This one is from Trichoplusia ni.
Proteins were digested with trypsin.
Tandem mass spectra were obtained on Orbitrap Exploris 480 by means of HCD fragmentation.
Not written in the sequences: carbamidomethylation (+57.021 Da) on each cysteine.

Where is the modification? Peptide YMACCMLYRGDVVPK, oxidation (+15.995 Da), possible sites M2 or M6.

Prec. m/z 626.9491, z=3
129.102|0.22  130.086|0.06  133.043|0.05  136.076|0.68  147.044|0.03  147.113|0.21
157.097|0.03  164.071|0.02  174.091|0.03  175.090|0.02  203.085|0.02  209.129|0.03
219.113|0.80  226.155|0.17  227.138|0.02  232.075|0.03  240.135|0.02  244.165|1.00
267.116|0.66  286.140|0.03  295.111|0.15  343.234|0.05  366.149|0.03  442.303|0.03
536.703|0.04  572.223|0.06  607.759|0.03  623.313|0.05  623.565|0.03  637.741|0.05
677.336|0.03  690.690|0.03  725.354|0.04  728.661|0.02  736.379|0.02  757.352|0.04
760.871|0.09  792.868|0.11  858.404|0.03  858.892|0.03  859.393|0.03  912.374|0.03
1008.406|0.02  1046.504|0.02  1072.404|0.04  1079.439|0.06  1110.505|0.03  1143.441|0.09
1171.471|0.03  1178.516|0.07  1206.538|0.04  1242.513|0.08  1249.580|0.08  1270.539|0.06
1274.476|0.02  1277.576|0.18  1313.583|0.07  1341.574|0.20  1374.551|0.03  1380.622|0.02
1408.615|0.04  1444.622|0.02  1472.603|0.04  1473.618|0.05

YMACCM(ox)LYRGDVVPK, with M6 as the site. The assignment to M6 agrees with b2 at 295.111, y12(2+) at 757.352 and y13(2+) at 792.868, while the assignment to M2 does not.

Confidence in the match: 99%
Peak annotations: [(244.165, "y2"), (136.076, "Y immonium"), (267.116, "a2"), (129.102, "y1-H2O"), (147.113, "y1"), (226.155, "y2-H2O"), (295.111, "b2"), (792.868, "y13(2+)"), (760.871, "y13-CH4SO(2+)"), (130.086, "y1-NH3"), (343.234, "y3"), (133.043, "C(cam) immonium"), (1473.618, "b12-CH4SO M+1"), (1472.603, "b12-CH4SO"), (757.352, "y12(2+)"), (725.354, "y12-CH4SO(2+)"), (442.303, "y4"), (366.149, "b3"), (677.336, "y11(2+)"), (232.075, "int. AC"), (175.090, "int. MA-CO"), (227.138, "y2-NH3"), (203.085, "int. MA")]